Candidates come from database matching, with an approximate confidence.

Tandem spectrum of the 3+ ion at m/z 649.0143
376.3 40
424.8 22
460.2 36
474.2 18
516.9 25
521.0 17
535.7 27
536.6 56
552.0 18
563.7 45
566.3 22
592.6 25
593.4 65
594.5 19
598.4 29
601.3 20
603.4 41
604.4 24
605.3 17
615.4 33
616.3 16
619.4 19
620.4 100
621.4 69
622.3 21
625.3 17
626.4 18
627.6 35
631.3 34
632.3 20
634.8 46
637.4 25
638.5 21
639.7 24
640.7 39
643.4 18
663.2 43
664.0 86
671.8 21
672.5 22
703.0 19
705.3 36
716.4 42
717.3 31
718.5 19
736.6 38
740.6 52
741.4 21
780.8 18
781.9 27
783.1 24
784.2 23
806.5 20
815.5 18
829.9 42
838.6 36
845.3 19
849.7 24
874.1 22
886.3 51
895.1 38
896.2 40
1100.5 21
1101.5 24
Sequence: [TMT6plex]-YVQPQGC[Nethylmaleimide]VLEWIR
ID confidence: 99%
Modified residues: a TMT 6/10/11-plex tag on the N-terminus and N-ethylmaleimide on C7
Elemental formula: C87[13C]4H138N21[15N]O23S
Error: +4.1 ppm
Measured neutral mass: 1944.021 Da
Residues whose order the peaks leave open: Y1-Q3, P4-Q5, G6-C7, W11-I12
Assigned peaks: 474.2 y3; 603.4 y4; 620.4 b3; 671.8 b9++; 716.4 y5; 736.6 b10++; 815.5 y6; 845.3 b5; 886.3 b12++; 1100.5 y8

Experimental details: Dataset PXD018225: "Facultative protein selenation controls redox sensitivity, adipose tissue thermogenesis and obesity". The sample was obtained from Mus musculus. The enzyme used for digestion was trypsin. Mass spectrometer: LTQ Orbitrap Velos. Fragmentation method: CID. Expect fragment mass errors of up to 0.5 m/z.